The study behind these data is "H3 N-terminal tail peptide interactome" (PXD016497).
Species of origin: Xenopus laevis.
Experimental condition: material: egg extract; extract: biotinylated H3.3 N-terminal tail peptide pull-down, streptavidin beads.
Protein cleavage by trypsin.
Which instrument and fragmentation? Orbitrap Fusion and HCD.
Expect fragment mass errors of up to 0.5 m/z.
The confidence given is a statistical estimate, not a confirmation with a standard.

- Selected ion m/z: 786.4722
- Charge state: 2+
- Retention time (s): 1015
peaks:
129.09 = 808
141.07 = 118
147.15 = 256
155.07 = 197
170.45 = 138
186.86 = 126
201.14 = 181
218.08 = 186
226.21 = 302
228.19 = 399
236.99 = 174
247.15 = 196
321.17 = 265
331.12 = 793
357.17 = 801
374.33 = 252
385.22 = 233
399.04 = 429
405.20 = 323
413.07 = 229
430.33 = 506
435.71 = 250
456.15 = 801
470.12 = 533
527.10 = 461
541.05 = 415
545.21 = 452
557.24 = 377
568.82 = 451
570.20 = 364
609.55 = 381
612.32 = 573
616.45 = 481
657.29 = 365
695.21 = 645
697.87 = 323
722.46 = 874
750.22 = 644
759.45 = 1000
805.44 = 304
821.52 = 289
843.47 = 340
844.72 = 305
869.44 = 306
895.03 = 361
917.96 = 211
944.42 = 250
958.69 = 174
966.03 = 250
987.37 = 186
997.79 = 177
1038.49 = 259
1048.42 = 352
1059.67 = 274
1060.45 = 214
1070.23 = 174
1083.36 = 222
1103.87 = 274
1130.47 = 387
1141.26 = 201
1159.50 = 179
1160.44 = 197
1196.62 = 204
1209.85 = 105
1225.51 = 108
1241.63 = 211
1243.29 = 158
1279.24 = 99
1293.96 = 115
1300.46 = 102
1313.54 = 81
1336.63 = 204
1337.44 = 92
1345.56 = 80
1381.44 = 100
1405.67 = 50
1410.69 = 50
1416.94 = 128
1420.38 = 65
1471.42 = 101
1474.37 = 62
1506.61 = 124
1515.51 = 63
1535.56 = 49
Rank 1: KVDLTTKAVADVLAK
Estimated confidence: 99%
PTMs: none
Calculated monoisotopic mass: 1570.9294 Da
Mass error: +0.3 ppm
Cleavages seen: 10 of 14
Neutral mass: 1570.930 Da
Stretches of unproven order: D3-L4, T6-V9
Assignments: 722.46 [y14(2+)], 129.09 [y1-H2O], 456.15 [b4], 331.12 [y3], 430.33 [y4], 616.45 [y6], 545.21 [y5], 228.19 [b2], 557.24 [b5], 147.15 [y1], 1241.63 [b12], 1336.63 [b13-H2O], 218.08 [y2], 201.14 [y2-NH3], 1337.44 [b13-H2O isotope]